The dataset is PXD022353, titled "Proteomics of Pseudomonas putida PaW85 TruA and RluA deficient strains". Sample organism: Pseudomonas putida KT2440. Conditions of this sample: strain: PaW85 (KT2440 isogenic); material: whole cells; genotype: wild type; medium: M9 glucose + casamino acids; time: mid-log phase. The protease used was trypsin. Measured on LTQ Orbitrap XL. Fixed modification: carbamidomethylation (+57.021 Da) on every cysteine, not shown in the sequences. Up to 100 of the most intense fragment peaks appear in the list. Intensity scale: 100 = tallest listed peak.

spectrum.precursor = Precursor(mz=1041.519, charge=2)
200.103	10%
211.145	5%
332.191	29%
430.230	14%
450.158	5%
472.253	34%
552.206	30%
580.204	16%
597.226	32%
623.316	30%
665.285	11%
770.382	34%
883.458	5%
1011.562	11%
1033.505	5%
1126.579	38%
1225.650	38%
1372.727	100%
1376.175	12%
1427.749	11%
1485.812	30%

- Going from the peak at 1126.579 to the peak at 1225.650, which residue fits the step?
  Between the peaks lies a gap of 99.071, matching valine (V), for which the residue mass is 99.068.

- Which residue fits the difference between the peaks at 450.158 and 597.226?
  The observed gap, 147.068, agrees with the residue mass of phenylalanine (F), 147.068.

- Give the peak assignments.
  {"332.191": "y_3+", "450.158": "b_4+", "580.204": "b_5-NH3+", "597.226": "b_5+", "623.316": "y_5+", "770.382": "y_6+", "883.458": "y_7+", "1011.562": "y_8+", "1126.579": "y_9+", "1225.650": "y_10+", "1372.727": "y_11+", "1485.812": "y_12+"}

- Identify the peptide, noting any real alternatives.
    YGDNFIFVDKIFYQGQK: almost certain

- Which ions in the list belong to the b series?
  b4 and b5.